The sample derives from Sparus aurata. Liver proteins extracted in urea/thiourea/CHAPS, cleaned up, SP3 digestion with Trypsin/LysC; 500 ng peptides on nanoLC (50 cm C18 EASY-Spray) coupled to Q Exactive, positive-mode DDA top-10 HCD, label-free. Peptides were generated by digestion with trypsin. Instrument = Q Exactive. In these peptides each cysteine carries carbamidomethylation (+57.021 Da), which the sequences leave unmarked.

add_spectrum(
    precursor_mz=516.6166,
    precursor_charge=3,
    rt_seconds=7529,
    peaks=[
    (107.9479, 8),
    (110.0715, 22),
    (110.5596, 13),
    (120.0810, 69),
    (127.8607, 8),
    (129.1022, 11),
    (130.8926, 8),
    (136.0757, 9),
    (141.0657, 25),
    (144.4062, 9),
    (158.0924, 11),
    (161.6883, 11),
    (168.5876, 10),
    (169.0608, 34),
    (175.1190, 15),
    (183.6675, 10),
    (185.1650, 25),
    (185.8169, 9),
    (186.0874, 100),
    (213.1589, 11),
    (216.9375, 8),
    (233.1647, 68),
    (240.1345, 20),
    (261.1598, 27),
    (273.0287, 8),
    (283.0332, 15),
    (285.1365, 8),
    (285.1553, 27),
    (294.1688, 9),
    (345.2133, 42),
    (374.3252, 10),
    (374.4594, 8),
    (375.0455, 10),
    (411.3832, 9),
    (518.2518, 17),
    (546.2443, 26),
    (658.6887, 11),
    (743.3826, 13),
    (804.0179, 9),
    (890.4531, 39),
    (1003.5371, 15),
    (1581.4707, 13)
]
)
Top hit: ANVLFIFNFHPTK
How sure: very strong, 99%
Formula: C76H110N18O17
Calculated mass: 1546.8296 Da
Share of listed intensity explained: 66%
Bond coverage: 6 of 12
Source protein: 1,4-alpha-glucan branching enzyme (GBE1, A0A671V463)
Residues: 604-616
Organism: Sparus aurata
Fragment ions: 345.2133: y3; 743.3826: y6; 890.4531: y7; 1003.5371: y8; 186.0874: b2; 285.1553: b3; 129.1022: y1-H2O; 169.0608: b2-NH3; 158.0924: a2; 185.1650: internal VL-CO; 213.1589: internal VL; 233.1647: internal LF-CO; 261.1598: internal LF; 285.1365: internal FH; 546.2443: internal FNFH; 110.0715: imm H; 120.0810: imm F